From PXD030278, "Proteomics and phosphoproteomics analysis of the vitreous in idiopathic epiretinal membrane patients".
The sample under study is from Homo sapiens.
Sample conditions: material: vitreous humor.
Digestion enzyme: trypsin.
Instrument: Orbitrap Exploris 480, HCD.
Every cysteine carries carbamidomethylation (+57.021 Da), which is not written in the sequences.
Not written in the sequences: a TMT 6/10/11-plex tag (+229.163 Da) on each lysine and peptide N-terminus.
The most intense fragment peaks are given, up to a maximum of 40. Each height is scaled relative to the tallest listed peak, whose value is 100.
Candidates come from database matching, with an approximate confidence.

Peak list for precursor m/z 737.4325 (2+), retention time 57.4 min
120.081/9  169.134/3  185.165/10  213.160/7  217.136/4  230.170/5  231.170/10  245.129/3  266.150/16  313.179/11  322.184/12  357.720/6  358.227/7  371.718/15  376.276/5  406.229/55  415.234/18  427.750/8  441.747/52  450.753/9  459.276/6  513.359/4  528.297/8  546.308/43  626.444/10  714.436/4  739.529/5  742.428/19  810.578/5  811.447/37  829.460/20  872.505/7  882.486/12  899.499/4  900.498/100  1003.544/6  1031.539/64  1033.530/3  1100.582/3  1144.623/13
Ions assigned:
231.17  y_2
358.23  b_1
459.28  b_2
546.31  b_3
742.43  b_5
829.46  b_6
900.50  b_7
1031.54  b_8
1144.62  b_9
213.16  y_2-18
528.30  b_3-18
811.45  b_6-18
882.49  b_7-18
714.44  a_5
872.51  a_7
1003.54  a_8
217.14  int. ML-28
245.13  int. ML
415.23  int. AMLV
230.17  whole tag
Peptide call: QTSPVSAMLVLV
Posterior probability: 0.99
Chemical formula: C63[13C]4H117N14[15N]O19S
Calculated monoisotopic mass: 1472.8475 Da
Share of listed intensity explained: 61%
Backbone bonds with an ion: 9 of 11
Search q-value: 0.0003
Protein: EGF-containing fibulin-like extracellular matrix protein 1 (EFEMP1, Q12805)
Position in protein: 441-452
Organism: Homo sapiens
Measured neutral mass: 1472.850 Da
Order taken from the database: P4-V5, L11-V12